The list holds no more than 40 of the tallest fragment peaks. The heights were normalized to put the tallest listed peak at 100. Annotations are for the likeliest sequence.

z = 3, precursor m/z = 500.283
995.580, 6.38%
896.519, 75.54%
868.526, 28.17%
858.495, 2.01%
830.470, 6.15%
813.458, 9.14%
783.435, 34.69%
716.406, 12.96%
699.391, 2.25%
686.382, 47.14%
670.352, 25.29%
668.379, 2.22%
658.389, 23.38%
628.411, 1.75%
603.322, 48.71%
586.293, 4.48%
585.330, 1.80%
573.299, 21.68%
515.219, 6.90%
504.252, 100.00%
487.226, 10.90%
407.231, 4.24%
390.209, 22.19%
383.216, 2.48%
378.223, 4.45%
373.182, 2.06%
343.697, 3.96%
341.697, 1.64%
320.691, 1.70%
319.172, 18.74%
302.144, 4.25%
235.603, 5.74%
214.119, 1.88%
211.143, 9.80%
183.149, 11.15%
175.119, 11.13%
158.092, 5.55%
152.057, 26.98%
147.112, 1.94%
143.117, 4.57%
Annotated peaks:
mz,ion
158.09,y1-NH3
175.12,y1
183.15,internal IP-CO
211.14,internal IP
214.12,internal VN
302.14,y3-NH3
319.17,y3
343.70,b6++
373.18,y4-NH3
383.22,b7-H2O++
390.21,y4
407.23,y8++
487.23,y5-NH3
504.25,y5
573.30,b5
586.29,y6-NH3
603.32,y6
658.39,a6
668.38,b6-H2O
686.38,b6
699.39,y13++
716.41,y7
783.44,b7
813.46,y8
868.53,a8
896.52,b8
995.58,b9
Peptide: TSLRDIPLVNAGSR
Confidence in the match: 99%
Monoisotopic mass: 1497.8263 Da; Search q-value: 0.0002; Protein match: RNA helicase (ddx-27, Q95XM9); Protein positions: 671-684; Protein's organism: Caenorhabditis elegans; Neutral mass: 1497.827 Da

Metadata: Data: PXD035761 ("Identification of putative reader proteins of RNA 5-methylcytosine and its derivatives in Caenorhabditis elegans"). The sample was prepared from Caenorhabditis elegans. Digest: trypsin. Instrument of acquisition: Q Exactive. Note that fragments of known charge are reported as if singly charged.